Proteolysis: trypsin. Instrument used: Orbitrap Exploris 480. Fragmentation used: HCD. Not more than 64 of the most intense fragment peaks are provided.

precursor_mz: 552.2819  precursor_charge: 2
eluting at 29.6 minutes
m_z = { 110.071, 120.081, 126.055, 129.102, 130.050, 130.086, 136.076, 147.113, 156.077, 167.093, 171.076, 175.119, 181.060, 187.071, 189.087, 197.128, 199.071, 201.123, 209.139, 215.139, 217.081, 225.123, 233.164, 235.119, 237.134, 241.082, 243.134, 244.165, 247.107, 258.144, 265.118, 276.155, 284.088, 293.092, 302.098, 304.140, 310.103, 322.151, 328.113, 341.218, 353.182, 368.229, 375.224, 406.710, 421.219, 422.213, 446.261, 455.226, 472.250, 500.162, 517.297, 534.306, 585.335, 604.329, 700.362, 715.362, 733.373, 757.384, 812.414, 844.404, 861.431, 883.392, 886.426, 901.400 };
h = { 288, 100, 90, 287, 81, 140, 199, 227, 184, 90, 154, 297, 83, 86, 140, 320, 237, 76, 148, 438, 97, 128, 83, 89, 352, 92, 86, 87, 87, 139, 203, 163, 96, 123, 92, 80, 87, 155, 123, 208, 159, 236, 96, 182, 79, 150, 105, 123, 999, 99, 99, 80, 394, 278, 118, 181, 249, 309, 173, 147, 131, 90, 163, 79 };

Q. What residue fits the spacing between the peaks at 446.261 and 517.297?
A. Spacing 71.036 -> alanine (A), residue mass 71.037.

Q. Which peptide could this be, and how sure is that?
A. {"ELQESAAVEK": 0.99}

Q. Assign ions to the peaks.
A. 215.139 (a2), 129.102 (y1-H2O), 604.329 (y6), 733.373 (y7), 147.113 (y1), 715.362 (y7-H2O), 276.155 (y2), 353.182 (b3-H2O), 422.213 (y8-H2O++), 844.404 (y8-NH3), 130.086 (y1-NH3), 258.144 (y2-H2O), 861.431 (y8), 225.123 (b2-H2O), 446.261 (y4), 517.297 (y5), 375.224 (y3), 243.134 (b2)

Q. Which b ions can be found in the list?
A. b2.

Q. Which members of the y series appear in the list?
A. y1, y2, y3, y4, y5, y6, y7 and y8.